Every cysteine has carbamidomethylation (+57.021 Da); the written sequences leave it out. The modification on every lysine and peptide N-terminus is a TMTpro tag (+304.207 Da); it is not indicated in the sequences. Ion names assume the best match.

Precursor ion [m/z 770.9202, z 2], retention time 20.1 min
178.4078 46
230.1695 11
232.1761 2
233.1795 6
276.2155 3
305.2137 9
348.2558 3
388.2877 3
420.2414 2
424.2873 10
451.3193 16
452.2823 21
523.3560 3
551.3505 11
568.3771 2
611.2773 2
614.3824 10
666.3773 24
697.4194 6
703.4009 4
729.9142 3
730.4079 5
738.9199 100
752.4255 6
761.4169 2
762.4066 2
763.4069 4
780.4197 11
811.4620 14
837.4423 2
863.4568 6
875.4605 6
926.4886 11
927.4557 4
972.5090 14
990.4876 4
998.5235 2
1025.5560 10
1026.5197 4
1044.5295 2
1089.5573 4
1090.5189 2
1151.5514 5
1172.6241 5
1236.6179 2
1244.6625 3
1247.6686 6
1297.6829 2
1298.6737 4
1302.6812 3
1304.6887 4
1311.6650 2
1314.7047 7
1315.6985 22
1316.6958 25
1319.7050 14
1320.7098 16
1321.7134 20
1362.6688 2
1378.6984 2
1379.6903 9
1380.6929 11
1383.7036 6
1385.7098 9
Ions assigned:
- tag ion, 305.21
- a1+, 424.29
- y1+, 451.32
- b1+, 452.28
- a2+, 523.36
- b2+, 551.35
- y2+, 614.38
- b3+, 666.38
- y3-CH4SO+, 697.42
- p-CH4SO++, 738.92
- a4+, 752.43
- y3+, 761.42
- p-NH3++, 762.41
- b4+, 780.42
- y4-CH4SO+, 811.46
- b5-CH4SO+, 863.46
- y4+, 875.46
- y5-CH4SO+, 926.49
- b5+, 927.46
- y5+, 990.49
- y6-CH4SO+, 1025.56
- b6-CH4SO+, 1026.52
- y6+, 1089.56
- b6+, 1090.52
Rank 1: FVDNM[Oxidation]YK, probability 0.99
Mods: oxidation on M5 | Chemical formula: C58[13C]14H111N11[15N]4O19S | Precursor error: +0.4 ppm | Matched intensity: 50% | Protein: G-patch domain and KOW motifs-containing protein (GPKOW, Q92917)

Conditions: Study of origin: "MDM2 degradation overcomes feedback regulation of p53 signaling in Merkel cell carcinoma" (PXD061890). The analysed material came from Homo sapiens. The sample was digested using trypsin. The spectra come from Orbitrap Fusion Lumos, and fragmentation was by HCD.